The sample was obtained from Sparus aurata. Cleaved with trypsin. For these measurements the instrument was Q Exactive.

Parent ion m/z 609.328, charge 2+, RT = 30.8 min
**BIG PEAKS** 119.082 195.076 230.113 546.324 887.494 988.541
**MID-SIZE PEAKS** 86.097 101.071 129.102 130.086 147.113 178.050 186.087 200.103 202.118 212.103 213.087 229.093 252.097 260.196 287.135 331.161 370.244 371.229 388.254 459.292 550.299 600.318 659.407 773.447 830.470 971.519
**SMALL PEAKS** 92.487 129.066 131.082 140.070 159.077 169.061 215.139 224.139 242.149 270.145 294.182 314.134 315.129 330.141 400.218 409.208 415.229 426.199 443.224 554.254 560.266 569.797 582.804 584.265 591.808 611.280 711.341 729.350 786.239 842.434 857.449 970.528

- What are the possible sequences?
  TQTGGNLSAQLK
How sure: 99%
Competing matches: none close

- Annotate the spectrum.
  230.113 [b2], 988.541 [y10], 546.324 [y5], 887.494 [y9], 86.097 [imm(L/I)], 147.113 [y1], 459.292 [y4], 129.102 [y1-18], 388.254 [y3], 659.407 [y6], 212.103 [b2-18], 260.196 [y2], 830.470 [y8], 130.086 [y1-17], 213.087 [b2-17], 101.071 [imm(Q)], 200.103 [internal-AQ], 202.118 [a2], 331.161 [b3], 287.135 [internal-QTG], 600.318 [precursor-18^2], 371.229 [y3-17], 773.447 [y7], 370.244 [y3-18], 229.093 [internal-GGN], 971.519 [y10-17], 159.077 [internal-TG], 400.218 [internal-LSAQ], 970.528 [y10-18], 131.082 [internal-TG-28], 314.134 [b3-17], 242.149 [internal-QL], 330.141 [internal-TGGN]

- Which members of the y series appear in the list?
  y1, y2, y3, y4, y5, y6, y7, y8, y9 and y10.